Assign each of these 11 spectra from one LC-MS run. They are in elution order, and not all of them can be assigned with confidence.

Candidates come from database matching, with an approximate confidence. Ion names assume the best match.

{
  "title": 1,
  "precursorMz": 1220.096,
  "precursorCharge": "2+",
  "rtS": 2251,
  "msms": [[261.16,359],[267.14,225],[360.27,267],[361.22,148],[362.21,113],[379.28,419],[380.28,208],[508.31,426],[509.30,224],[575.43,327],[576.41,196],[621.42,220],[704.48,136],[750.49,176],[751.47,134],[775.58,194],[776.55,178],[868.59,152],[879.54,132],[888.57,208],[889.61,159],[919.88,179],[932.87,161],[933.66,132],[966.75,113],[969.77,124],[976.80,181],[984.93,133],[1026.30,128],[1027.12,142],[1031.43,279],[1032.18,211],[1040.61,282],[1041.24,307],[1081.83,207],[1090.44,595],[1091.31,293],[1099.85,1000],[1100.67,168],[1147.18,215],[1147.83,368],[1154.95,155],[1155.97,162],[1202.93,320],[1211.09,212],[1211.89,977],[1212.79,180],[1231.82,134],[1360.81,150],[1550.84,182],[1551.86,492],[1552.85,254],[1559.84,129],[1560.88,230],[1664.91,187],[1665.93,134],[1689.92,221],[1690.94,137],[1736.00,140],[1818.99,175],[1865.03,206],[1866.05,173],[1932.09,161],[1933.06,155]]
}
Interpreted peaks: no assignments
Putative IDs: unassigned

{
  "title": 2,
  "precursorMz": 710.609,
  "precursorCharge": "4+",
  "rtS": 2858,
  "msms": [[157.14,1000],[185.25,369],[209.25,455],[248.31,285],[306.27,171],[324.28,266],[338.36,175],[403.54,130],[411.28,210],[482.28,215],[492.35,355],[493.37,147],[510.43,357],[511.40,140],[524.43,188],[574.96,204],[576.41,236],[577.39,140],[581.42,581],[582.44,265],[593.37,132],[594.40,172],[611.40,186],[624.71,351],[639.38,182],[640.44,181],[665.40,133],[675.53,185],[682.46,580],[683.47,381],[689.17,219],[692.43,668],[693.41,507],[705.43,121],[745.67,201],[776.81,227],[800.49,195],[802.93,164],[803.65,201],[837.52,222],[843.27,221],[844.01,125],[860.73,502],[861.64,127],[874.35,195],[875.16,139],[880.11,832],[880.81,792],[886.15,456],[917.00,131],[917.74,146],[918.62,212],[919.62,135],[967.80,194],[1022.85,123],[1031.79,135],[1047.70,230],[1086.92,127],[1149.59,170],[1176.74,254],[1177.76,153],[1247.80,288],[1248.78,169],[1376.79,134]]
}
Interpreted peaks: 248.31 -> y2 +TK, 576.41 -> y5 +NTL, 675.53 -> y6 +V, 338.36 -> y6 2+, 803.65 -> y7 +K, 918.62 -> y8 +D, 1047.70 -> y9 +E, 524.43 -> y9 2+, 1176.74 -> y10 +E, 1247.80 -> y11 +A, 624.71 -> y11 2+, 1376.79 -> y12 +Q[+0.9840], 689.17 -> y12 2+, 745.67 -> y13 2+ +L, 802.93 -> y14 2+ +D, 860.73 -> y15 2+ +D, 917.00 -> y16 2+ +L, 967.80 -> y17 2+ +T, 1031.79 -> y18 2+ +Q, 776.81 -> y20 3+ +HQ, 800.49 -> y21 3+ +A, 843.27 -> y22 3+ +E, 886.15 -> y23 3+ +Q, 185.25 -> b2 +AL, 157.14 -> a2 or b3 2+, 919.62 -> y8 M+1, 1177.76 -> y10 M+1, 1248.78 -> y11 M+1
Putative IDs:
* ALQEAHQQTLDDLQ[+0.9840]AEEDKVNTLTK (85%)
* something unlisted (15%)

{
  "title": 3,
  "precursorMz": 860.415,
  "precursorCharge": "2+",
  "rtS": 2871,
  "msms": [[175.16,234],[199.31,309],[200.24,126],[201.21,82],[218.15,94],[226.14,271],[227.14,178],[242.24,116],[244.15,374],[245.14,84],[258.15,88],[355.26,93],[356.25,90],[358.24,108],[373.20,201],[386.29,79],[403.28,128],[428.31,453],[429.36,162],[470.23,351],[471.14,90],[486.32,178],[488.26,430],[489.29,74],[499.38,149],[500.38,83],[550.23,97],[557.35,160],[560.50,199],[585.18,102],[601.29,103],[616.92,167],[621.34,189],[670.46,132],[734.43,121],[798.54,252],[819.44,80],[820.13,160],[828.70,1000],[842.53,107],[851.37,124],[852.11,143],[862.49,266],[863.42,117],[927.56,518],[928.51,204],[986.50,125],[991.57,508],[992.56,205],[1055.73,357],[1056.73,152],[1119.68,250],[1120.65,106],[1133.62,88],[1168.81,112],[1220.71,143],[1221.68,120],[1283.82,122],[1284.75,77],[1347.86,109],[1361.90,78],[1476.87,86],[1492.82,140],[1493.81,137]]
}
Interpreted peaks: 175.16 -> y1 +R, 403.28 -> y3 +VE, 550.23 -> y4 +M[+15.9949], 621.34 -> y5 +A, 734.43 -> y6 +L, 862.49 -> y7 +Q, 991.57 -> y8 +E, 1119.68 -> y9 +K, 560.50 -> y9 2+, 616.92 -> y10 2+ +L, 1347.86 -> y11 +D, 1476.87 -> y12 +E, 244.15 -> b2 +[+27.9949]-SQ, 373.20 -> b3 +E, 488.26 -> b4 +D, 601.29 -> b5 +L, 986.50 -> b8 +KEQ, 386.29 -> y3-NH3, 226.14 -> b2-H2O, 355.26 -> b3-H2O, 470.23 -> b4-H2O, 851.37 -> parent-H2O 2+, 489.29 -> b4 M+1, 863.42 -> y7 M+1, 992.56 -> y8 M+1, 1120.65 -> y9 M+1
Putative IDs:
* [+27.9949]-SQEDLKEQLAM[+15.9949]VER (60%)
* S[+27.9949]QEDLKEQLAM[+15.9949]VER (25%)
* something unlisted (15%)
Same sequence; the site is what is uncertain.

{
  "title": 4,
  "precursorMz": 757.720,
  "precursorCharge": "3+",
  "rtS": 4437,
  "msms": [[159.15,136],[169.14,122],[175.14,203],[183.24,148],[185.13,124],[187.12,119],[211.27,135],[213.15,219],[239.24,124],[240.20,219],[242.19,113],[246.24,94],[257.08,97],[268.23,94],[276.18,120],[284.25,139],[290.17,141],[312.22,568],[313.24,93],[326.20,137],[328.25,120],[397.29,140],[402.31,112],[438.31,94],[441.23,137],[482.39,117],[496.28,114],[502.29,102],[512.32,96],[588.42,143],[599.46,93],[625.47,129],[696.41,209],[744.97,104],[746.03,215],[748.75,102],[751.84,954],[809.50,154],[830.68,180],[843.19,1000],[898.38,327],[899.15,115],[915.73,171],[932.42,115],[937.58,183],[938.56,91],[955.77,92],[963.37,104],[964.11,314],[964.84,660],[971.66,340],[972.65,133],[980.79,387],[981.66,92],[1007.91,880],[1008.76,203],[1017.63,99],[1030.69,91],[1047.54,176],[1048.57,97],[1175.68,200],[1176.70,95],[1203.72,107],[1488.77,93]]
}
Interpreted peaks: 175.14 -> y1 +R, 441.23 -> y3 +EH, 932.42 -> y7, 1047.54 -> y8 +D, 1175.68 -> y9 +K, 1488.77 -> y12 +AEL, 744.97 -> y12 2+, 843.19 -> y14 2+ +PV, 213.15 -> b2 +[+27.9949]-AL, 185.13 -> a2, 284.25 -> a3, 312.22 -> y2 or b3, 588.42 -> y4 or y9 2+, 971.66 -> b17-H2O 2+ or y16-H2O 2+, 980.79 -> y16 2+ or b17 2+, 751.84 -> parent-H2O 3+, 1048.57 -> y8 M+1, 1176.70 -> y9 M+1
Putative IDs:
* [+27.9949]-ALVFQPVAELKDQTDFEHR (50%)
* something unlisted (50%)

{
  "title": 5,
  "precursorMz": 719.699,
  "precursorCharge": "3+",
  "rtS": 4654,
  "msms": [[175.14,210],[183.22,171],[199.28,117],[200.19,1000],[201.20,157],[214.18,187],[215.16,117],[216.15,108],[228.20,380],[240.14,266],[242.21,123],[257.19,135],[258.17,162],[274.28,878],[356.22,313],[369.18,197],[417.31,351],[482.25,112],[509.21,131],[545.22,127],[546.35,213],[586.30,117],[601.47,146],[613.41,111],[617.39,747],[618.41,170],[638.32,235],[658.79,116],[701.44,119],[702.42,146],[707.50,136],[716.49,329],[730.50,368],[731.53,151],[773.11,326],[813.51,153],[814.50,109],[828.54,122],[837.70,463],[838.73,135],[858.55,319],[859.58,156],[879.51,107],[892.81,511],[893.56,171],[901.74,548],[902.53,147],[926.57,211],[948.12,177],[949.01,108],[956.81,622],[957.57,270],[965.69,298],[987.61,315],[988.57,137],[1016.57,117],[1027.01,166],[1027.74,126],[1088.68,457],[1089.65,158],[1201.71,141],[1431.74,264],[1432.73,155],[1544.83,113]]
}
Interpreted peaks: 175.14 -> y1 +R, 417.31 -> y4 +GGK, 546.35 -> y5 +E, 617.39 -> y6 +A, 730.50 -> y7 +I, 858.55 -> y8 +Q, 987.61 -> y9 +E, 1088.68 -> y10 +T, 545.22 -> y10 2+, 1201.71 -> y11 +L, 658.79 -> y12 2+ +D, 1431.74 -> y13 +S[+27.9949], 716.49 -> y13 2+, 1544.83 -> y14 +I, 773.11 -> y14 2+, 837.70 -> y15 2+ +E, 901.74 -> y16 2+ +Q, 965.69 -> y17 2+ +Q, 228.20 -> b2 +NL, 356.22 -> b3 +Q, 613.41 -> b5 +QE, 707.50 -> y13-H2O 2+, 828.54 -> y15-H2O 2+, 200.19 -> a2, 813.51 -> a7, 601.47 -> y11 2+ or y16 3+, 618.41 -> y6 M+1, 731.53 -> y7 M+1, 859.58 -> y8 M+1, 988.57 -> y9 M+1, 1089.65 -> y10 M+1, 1432.73 -> y13 M+1
Putative IDs:
* NLQQEIS[+27.9949]DLTEQIAEGGKR (90%)

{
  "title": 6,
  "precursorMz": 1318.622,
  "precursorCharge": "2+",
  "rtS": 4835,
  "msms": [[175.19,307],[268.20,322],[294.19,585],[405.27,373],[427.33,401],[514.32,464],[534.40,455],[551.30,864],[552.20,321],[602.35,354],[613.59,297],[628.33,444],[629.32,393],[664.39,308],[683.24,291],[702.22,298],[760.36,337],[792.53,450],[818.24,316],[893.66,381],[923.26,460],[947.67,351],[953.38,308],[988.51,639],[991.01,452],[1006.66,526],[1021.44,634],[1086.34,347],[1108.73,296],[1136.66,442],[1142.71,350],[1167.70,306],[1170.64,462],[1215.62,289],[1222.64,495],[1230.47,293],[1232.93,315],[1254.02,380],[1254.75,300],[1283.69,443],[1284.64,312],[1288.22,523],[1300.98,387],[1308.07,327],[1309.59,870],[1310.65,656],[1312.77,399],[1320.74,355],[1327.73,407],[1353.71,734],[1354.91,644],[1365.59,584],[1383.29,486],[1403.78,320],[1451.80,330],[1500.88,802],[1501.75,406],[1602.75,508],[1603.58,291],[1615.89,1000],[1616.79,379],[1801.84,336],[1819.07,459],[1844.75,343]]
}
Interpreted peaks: 294.19 -> y2 +FK, 551.30 -> y4 +QE, 664.39 -> y5 +I, 792.53 -> y6 +Q, 893.66 -> y7 +T, 1021.44 -> y8 +Q, 1136.66 -> y9 +D, 1283.69 -> y10 +F, 1501.75 -> y12 +SM, 514.32 -> b4, 628.33 -> b6 +GG, 988.51 -> b10, 1222.64 -> b12 +FS, 1353.71 -> b13 +M, 1500.88 -> b14 +F, 1615.89 -> b15 +D, 1844.75 -> b17 +QT, 268.20 -> b2-H2O, 1309.59 -> parent-H2O 2+, 552.20 -> y4 M+1, 1284.64 -> y10 M+1, 1616.79 -> b15 M+1
Putative IDs:
* [+27.9949]-RTVEGGSSSVFSMFDQTQIQEFK (55%)
* RT[+27.9949]VEGGSSSVFSMFDQTQIQEFK (20%)
* something unlisted (25%)
Same sequence; the site is what is uncertain.

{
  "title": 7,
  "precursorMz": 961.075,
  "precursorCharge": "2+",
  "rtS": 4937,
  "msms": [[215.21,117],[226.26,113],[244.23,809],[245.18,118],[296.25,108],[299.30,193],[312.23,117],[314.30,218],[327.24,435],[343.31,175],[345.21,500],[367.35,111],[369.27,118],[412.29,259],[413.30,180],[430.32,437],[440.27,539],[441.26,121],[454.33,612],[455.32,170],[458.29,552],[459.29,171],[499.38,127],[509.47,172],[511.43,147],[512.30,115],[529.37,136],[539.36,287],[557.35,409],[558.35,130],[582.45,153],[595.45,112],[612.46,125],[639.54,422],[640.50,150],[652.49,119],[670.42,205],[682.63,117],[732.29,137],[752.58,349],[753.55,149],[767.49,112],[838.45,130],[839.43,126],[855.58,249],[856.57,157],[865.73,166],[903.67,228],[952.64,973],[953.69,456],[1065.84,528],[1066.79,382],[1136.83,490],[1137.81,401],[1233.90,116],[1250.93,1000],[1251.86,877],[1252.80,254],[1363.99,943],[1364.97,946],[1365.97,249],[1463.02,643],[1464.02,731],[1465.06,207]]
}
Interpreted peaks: 244.23 -> y2 +PK, 454.33 -> y4 +PL, 582.45 -> y5 +K, 639.54 -> y6 +G, 752.58 -> y7 +L, 865.73 -> y8 +I, 1065.84 -> y10 +IS, 1136.83 -> y11 +A, 1251.86 -> y12 +N[+0.9840], 1364.97 -> y13 +L, 1464.02 -> y14 +V, 345.21 -> b4, 458.29 -> b5 +I, 557.35 -> b6 +V, 670.42 -> b7 +L, 1233.90 -> y12-H2O, 327.24 -> b4-H2O, 440.27 -> b5-H2O, 539.36 -> b6-H2O, 652.49 -> b7-H2O, 767.49 -> b8-H2O, 838.45 -> b9-H2O, 430.32 -> a5, 529.37 -> a6, 226.26 -> y2-H2O or b3-H2O, 441.26 -> b5-H2O M+1, 455.32 -> y4 M+1, 459.29 -> b5 M+1, 558.35 -> b6 M+1, 640.50 -> y6 M+1, 753.55 -> y7 M+1, 1066.79 -> y10 M+1, 1137.81 -> y11 M+1, 1252.80 -> y12 M+1, 1365.97 -> y13 M+1, 1465.06 -> y14 M+1
Putative IDs:
* AGDTIVLN[+0.9840]AISILGKPLPK (80%)
* AGDTIVLNAISILGKPLPK at M+1 (15%)
The 1 Da shift has two readings: isotope or deamidation.

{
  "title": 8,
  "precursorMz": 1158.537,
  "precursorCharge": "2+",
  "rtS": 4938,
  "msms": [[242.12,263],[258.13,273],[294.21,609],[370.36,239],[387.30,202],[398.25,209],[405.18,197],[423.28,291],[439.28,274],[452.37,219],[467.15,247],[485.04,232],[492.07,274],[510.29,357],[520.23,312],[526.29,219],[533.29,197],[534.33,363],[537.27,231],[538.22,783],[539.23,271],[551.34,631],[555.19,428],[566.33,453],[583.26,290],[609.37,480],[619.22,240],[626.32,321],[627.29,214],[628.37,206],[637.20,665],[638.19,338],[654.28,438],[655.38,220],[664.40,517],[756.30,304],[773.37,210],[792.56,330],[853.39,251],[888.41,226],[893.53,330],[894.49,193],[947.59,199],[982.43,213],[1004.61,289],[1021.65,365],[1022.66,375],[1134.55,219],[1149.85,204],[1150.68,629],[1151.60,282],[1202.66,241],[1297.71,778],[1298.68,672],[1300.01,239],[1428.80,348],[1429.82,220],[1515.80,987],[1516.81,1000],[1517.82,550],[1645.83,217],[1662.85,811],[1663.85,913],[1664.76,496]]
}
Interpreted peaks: 294.21 -> y2 +FK, 423.28 -> y3 +E, 551.34 -> y4 +Q, 664.40 -> y5 +I, 792.56 -> y6 +Q, 893.53 -> y7 +T, 1021.65 -> y8 +Q, 1150.68 -> y9 +E, 1297.71 -> y10 +F, 1428.80 -> y11 +M, 1515.80 -> y12 +S, 1662.85 -> y13 +F, 555.19 -> b7, 654.28 -> b8 +V, 888.41 -> b10 +FS, 405.18 -> y3-H2O, 533.29 -> y4-H2O, 534.33 -> y4-NH3, 1004.61 -> y8-NH3, 1645.83 -> y13-NH3, 537.27 -> b7-H2O, 538.22 -> b7-NH3, 626.32 -> a8, 773.37 -> a9, 1149.85 -> parent-H2O 2+, 539.23 -> b7-NH3 M+1, 655.38 -> b8 M+1, 894.49 -> y7 M+1, 1151.60 -> y9 M+1, 1298.68 -> y10 M+1, 1429.82 -> y11 M+1, 1516.81 -> y12 M+1, 1663.85 -> y13 M+1
Putative IDs:
* AGGANSN[-17.0265]VFSMFEQTQIQEFK (35%)
* AGGAN[-17.0265]SNVFSMFEQTQIQEFK (35%)
* something unlisted (30%)
Same sequence; the site is what is uncertain.

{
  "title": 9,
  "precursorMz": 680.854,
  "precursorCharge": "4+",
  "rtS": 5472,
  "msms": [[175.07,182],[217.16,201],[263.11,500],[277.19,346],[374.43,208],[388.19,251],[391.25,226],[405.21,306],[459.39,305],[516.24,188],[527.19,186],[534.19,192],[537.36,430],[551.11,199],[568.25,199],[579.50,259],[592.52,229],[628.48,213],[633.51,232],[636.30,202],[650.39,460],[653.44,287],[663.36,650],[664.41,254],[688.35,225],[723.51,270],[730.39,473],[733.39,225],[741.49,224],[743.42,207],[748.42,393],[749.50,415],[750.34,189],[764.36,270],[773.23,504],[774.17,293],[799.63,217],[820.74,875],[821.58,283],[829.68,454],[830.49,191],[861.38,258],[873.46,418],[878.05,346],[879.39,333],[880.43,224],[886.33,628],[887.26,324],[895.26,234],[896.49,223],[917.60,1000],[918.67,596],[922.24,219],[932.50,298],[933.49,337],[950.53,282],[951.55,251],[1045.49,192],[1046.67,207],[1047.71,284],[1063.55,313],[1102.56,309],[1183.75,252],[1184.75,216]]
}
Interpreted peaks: 374.43 -> y3 +NLK, 537.36 -> y4 +Y, 650.39 -> y5 +L, 749.50 -> y6 +V, 917.60 -> y8 +PA, 459.39 -> y8 2+, 1046.67 -> y9 +E, 1183.75 -> y10 +H, 592.52 -> y10 2+, 773.23 -> y13 2+ +TFL, 829.68 -> y14 2+ +L, 895.26 -> y15 2+ +M, 263.11 -> b2 +FD, 391.25 -> b3 +K, 730.39 -> b6 +IED[-18.0106], 861.38 -> b7 +M, 932.50 -> b8 +A, 1063.55 -> b9 +M, 1045.49 -> b9-H2O, 633.51 -> b5 or y5-NH3, 750.34 -> y6 M+1, 918.67 -> y8 M+1, 1184.75 -> y10 M+1
Putative IDs:
* FDKIED[-18.0106]MAMLTFLHEPAVLYNLK (50%)
* FDKIEDMAMLT[-18.0106]FLHEPAVLYNLK (10%)
* FDKIE[-18.0106]DMAMLTFLHEPAVLYNLK (5%)
* something unlisted (35%)
Same sequence; the site is what is uncertain.

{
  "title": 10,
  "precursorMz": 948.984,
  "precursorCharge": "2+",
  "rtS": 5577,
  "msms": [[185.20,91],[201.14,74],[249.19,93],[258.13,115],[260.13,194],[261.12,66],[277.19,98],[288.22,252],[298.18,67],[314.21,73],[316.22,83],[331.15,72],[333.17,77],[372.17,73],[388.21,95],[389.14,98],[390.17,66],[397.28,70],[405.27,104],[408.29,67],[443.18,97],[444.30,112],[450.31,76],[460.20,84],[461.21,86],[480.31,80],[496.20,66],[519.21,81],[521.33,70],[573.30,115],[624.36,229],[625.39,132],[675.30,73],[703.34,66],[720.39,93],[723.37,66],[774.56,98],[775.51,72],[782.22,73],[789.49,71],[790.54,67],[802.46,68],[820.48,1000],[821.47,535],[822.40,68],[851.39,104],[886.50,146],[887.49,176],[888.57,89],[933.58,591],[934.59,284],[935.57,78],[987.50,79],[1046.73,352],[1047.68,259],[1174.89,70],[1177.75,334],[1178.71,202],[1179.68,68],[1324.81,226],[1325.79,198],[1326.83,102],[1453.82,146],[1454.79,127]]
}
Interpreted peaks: 496.20 -> y4, 624.36 -> y6 +GA, 723.37 -> y7 +V, 820.48 -> y8 +P, 933.58 -> y9 +L, 1046.73 -> y10 +I, 1177.75 -> y11 +M, 1324.81 -> y12 +F, 1453.82 -> y13 +E, 185.20 -> b2 +LA, 316.22 -> b3 +M, 444.30 -> b4 +Q, 573.30 -> b5 +E, 720.39 -> b6 +F, 851.39 -> b7 +M, 277.19 -> y2-NH3, 802.46 -> y8-H2O, 298.18 -> b3-H2O, 703.34 -> b6-NH3, 288.22 -> a3, 821.47 -> y8 M+1, 934.59 -> y9 M+1, 1047.68 -> y10 M+1, 1178.71 -> y11 M+1, 1325.79 -> y12 M+1, 1454.79 -> y13 M+1
Putative IDs:
* LAMQEFMILPVGASS[+27.9949]FK (45%)
* LAMQEFMILPVGAS[+27.9949]SFK (45%)
* something unlisted (10%)
Same sequence; the site is what is uncertain.

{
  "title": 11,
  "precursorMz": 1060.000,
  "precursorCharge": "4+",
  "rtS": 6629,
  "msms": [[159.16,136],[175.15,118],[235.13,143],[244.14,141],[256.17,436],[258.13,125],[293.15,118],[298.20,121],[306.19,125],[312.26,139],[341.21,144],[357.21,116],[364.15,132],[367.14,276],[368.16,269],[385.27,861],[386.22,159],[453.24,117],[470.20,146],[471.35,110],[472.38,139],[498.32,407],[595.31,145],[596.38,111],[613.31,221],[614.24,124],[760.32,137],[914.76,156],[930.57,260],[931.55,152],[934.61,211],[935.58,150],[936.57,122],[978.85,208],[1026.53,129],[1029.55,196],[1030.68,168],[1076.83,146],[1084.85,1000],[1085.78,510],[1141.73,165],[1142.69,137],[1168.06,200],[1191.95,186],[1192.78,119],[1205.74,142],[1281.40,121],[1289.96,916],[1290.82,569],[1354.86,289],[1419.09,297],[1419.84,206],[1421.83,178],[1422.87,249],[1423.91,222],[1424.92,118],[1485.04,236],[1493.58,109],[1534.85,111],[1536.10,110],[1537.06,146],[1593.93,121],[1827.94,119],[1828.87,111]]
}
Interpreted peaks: 175.15 -> y1 +R, 312.26 -> y2 +H, 930.57 -> y7, 1029.55 -> y8 +V, 1142.69 -> y9 +I, 1827.94 -> y15, 914.76 -> y15 2+, 1084.85 -> y18 2+ +PDK, 1191.95 -> y20 2+ +TI, 1289.96 -> y22 2+ +PV, 256.17 -> b2 +[+27.9949]-LN, 385.27 -> b3 +E, 498.32 -> b4 +I, 613.31 -> b5 +D, 760.32 -> b6 +F, 1141.73 -> b19 2+, 1205.74 -> b20 2+ +K, 1354.86 -> b23 2+ +PNS, 367.14 -> b3-H2O, 595.31 -> b5-H2O, 1026.53 -> b17-H2O 2+, 357.21 -> a3, 1419.09 -> b24 2+ or y24 2+, 386.22 -> b3 M+1, 931.55 -> y7 M+1, 1828.87 -> y15 M+1
Putative IDs:
* [+27.9949]-LNEIDFYEAFMEEPVTIPDKPNSEEEIVNFVEEHR (85%)
* something unlisted (15%)

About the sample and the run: This sample is of Homo sapiens origin. Conditions of this sample: material: skeletal muscle biopsy; clinical group: healthy (no neuromuscular disorder); extract: whole tissue protein lysate, tryptic digest. The peptides result from digestion with trypsin. Fragmentation by HCD; spectra measured on Orbitrap Fusion Lumos. Low-resolution MS/MS; allow 0.5 m/z on fragment masses.